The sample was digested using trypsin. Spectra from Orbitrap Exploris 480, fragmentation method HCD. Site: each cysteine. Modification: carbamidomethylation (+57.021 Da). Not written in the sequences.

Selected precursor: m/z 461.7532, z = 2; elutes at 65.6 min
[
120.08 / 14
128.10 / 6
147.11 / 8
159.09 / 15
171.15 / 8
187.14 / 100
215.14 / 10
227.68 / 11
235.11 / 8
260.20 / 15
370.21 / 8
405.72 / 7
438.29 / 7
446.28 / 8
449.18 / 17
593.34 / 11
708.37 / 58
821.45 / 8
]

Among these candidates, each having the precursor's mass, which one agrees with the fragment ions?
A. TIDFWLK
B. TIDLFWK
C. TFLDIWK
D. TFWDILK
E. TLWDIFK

Answer: A (TIDFWLK). Matched ions (b and y): 7 for A, 5 for B, 3 for C, 3 for D and 4 for E.

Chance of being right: 99%
Fragment assignments: 187.14 is a2, 708.37 is y5, 449.18 is int(DFW), 159.09 is imm W, 260.20 is y2, 120.08 is imm F, 593.34 is y4, 215.14 is b2, 821.45 is y6, 147.11 is y1, 446.28 is y3